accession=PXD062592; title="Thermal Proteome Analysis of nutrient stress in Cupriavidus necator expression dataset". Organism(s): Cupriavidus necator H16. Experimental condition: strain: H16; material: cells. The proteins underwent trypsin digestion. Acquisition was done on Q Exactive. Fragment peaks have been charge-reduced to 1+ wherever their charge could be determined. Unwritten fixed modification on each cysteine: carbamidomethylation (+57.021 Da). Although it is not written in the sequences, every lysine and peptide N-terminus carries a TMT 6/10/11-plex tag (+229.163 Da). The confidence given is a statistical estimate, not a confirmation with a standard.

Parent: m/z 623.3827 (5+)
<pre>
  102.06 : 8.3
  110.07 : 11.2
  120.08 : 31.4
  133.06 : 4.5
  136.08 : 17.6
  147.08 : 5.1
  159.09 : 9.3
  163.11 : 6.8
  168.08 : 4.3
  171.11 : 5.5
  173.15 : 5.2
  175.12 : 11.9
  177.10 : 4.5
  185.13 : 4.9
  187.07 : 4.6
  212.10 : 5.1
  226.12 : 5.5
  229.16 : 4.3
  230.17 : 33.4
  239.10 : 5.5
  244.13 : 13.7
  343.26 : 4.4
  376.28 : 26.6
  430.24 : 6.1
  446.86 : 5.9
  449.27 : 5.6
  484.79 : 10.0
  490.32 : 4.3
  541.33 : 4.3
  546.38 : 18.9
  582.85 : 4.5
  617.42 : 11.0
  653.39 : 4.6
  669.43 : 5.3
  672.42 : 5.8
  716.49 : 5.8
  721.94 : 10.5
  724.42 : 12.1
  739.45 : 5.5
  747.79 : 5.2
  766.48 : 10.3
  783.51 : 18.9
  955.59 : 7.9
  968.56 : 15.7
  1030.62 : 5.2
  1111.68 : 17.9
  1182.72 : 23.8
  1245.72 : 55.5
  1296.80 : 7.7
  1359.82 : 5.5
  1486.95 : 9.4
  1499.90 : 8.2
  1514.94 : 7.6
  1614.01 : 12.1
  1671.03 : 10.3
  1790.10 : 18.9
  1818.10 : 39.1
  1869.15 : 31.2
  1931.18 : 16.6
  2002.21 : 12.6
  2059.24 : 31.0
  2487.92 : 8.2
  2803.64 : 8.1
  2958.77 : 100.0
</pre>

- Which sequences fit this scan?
  ENMKKPVVGFIAGVTAPPGKR
Conf.: very strong, 99%
Could also be: -

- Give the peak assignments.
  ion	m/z
immonium E	102.06
immonium F	120.08
y1+	175.12
cleaved tag	230.17
y10-H2O++	582.85
y4-NH3+	669.43
y12++	721.94
y5-NH3+	766.48
y5+	783.51
y7+	955.59
y9+	1111.68
y10+	1182.72
a7+	1486.95
y13+	1499.90
b7+	1514.94
b8+	1614.01
b9+	1671.03
a10+	1790.10
b10+	1818.10
b11+	1931.18
b12+	2002.21
b13+	2059.24

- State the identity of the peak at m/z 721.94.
  Peak at m/z 721.94, assigned y12++: the last 12 residues (FIAGVTAPPGKR), charge 2+.